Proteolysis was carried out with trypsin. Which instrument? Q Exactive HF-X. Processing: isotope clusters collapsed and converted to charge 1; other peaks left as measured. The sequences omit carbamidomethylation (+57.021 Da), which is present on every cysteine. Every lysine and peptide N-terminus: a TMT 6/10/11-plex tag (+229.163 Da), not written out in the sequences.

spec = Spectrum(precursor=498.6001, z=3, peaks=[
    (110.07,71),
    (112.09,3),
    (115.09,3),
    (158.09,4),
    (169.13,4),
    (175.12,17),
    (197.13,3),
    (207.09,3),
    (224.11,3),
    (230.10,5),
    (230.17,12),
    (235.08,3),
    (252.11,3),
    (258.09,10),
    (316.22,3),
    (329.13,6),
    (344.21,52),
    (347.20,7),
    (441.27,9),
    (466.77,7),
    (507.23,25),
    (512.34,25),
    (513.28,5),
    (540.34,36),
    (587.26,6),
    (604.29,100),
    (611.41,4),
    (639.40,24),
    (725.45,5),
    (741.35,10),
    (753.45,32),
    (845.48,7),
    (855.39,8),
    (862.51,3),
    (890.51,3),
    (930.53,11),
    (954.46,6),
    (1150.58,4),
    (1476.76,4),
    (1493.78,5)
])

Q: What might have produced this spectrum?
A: NPVVNHPCATR (high)

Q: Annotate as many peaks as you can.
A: [(110.07, "imm H"), (112.09, "imm R-NH3"), (158.09, "y1-NH3"), (169.13, "internal-PV-CO"), (175.12, "y1"), (197.13, "internal-PV"), (224.11, "internal-NH-CO"), (230.10, "internal-PC-CO"), (230.17, "cleaved tag"), (252.11, "internal-NH"), (258.09, "internal-PC"), (316.22, "a1"), (329.13, "internal-PCA"), (344.21, "b1"), (347.20, "y3"), (441.27, "b2"), (507.23, "y4"), (512.34, "a3"), (540.34, "b3"), (587.26, "y5-NH3"), (604.29, "y5"), (611.41, "a4"), (639.40, "b4"), (725.45, "a5"), (741.35, "y6"), (753.45, "b5"), (855.39, "y7"), (862.51, "a6"), (890.51, "b6"), (954.46, "y8"), (1150.58, "y10"), (1493.78, "precursor")]

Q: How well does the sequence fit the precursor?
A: That is an error of +0.9 ppm, since the calculated m/z is 498.5997.